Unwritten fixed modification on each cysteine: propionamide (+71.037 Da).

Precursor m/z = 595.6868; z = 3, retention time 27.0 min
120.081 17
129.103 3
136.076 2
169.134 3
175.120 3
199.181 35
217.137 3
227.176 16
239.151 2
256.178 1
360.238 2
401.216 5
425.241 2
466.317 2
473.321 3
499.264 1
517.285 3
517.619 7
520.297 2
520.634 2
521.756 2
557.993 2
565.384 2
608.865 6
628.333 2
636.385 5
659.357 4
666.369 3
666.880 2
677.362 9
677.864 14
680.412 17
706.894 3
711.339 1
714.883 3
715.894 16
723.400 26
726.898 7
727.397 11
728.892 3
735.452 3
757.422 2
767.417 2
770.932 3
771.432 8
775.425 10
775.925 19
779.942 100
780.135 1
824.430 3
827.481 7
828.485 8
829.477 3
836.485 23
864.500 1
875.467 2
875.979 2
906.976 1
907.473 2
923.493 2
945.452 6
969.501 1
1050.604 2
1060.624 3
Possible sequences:
#1 IIINDRPVEVYLGRK | 99%
Mods: none; Precursor error: +4.3 ppm; Backbone bonds with an ion: 11 of 14; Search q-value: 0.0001; Protein: Small ribosomal subunit protein uS9 (rpsI, A0A1M6GB14); Residues whose order the peaks leave open: P7-V8, G13-K15
Identified fragments: y3 +GRK 360.24; y4 +L 473.32; y5 +Y 636.39; y6 +V 735.45; y7 +E 864.50; y9 +PV 1060.62; y10^2 +R 608.87; y11^2 +D 666.37; y12^2 +N 723.40; y13^2 +I 779.94; y13^3 520.30; y14^2 +I 836.49; y14^3 557.99; b2 +II 227.18; b9 1050.60; y1-H2O 129.10; y12-NH3^2 714.88; y13-H2O^2 770.93; y13-NH3^2 771.43; y14-H2O^2 827.48; b9-NH3^2 517.29; a2 199.18; internal-PVEV 425.24; internal-INDR 499.26; immonium Y 136.08; y13^3 13C 520.63

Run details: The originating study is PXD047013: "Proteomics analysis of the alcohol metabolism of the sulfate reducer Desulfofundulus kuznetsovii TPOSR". The material is from Desulfofundulus sp. TPOSR. Experimental condition: strain: TPOSR (DSM 110707); genome: GCF_011393055.1; material: cells; treatment: lactate (20 mM) as electron donor; time: mid-exponential phase. The digest was prepared with trypsin. The instrument in this experiment was Orbitrap Exploris 480; ions were fragmented by HCD.